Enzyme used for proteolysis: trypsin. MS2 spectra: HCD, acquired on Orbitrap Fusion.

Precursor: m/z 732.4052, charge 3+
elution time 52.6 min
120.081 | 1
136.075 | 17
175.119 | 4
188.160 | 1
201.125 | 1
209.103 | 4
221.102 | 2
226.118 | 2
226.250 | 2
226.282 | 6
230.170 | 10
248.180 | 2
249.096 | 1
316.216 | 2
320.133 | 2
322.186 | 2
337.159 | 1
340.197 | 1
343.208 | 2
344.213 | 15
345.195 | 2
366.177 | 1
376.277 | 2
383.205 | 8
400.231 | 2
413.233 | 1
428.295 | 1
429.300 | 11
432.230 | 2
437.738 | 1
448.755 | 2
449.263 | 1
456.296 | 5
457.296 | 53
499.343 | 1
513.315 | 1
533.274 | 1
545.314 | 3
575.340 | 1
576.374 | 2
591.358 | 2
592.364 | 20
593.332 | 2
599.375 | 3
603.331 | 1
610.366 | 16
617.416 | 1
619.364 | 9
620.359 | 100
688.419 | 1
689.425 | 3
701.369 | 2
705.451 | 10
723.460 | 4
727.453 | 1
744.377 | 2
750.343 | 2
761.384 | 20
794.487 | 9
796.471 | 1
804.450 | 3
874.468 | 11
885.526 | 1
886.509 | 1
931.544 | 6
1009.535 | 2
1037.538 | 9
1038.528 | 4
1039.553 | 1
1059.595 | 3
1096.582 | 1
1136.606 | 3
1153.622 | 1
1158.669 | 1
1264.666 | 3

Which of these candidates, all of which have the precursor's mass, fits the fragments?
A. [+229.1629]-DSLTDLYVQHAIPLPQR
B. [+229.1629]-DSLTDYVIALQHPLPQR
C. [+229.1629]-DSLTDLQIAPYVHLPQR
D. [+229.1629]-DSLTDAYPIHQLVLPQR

A: [+229.1629]-DSLTDLYVQHAIPLPQR.

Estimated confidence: confident
Annotation: 175.12: y1 | 400.23: y3 | 513.32: y4 | 610.37: y5 | 723.46: y6 | 794.49: y7 | 931.54: y8 | 1059.60: y9 | 1158.67: y10 | 345.20: b1 | 432.23: b2 | 545.31: b3 | 761.38: b5 | 874.47: b6 | 1037.54: b7 | 1136.61: b8 | 1264.67: b9 | 701.37: b10++ | 383.21: y3-NH3 | 593.33: y5-NH3 | 1009.54: a7 | 322.19: int HAI | 136.08: Imm-Y | 230.17: whole tag